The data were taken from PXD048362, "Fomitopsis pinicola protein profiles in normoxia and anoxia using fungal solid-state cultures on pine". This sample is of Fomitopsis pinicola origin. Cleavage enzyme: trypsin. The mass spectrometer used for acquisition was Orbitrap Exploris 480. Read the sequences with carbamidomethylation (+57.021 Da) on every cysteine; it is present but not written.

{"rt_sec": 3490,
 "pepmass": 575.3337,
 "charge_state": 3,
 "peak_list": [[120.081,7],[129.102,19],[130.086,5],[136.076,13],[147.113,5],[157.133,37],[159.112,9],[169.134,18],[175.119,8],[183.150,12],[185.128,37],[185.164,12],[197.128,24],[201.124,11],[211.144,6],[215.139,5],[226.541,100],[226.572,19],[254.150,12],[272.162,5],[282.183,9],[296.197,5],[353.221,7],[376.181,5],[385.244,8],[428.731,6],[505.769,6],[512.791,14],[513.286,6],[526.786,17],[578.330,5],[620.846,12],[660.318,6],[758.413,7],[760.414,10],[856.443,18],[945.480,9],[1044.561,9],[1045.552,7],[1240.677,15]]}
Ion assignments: 185.13 = b2 | 157.13 = a2 | 1240.68 = y12 | 620.85 = y12 2+ | 254.15 = int ALS-H2O | 760.41 = y7 | 945.48 = y9 | 1044.56 = y10 | 385.24 = b4 | 272.16 = int ALS | 296.20 = int VPV
Call: IALSVPVVNAHTHPVVA
Estimated confidence: probable, 90%
Modified residues: none | Chemical formula: C79H130N22O21 | Calculated monoisotopic mass: 1722.9781 Da | Matched intensity: 29% | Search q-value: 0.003 | Protein match: AMP-dependent synthetase/ligase domain-containing protein (FOMPIDRAFT_1023925, S8FPD4) | Precursor neutral mass: 1722.979 Da | Residues whose order the peaks leave open: I1-A2, L3-S4, P6-V7, N9-A10, H11-A17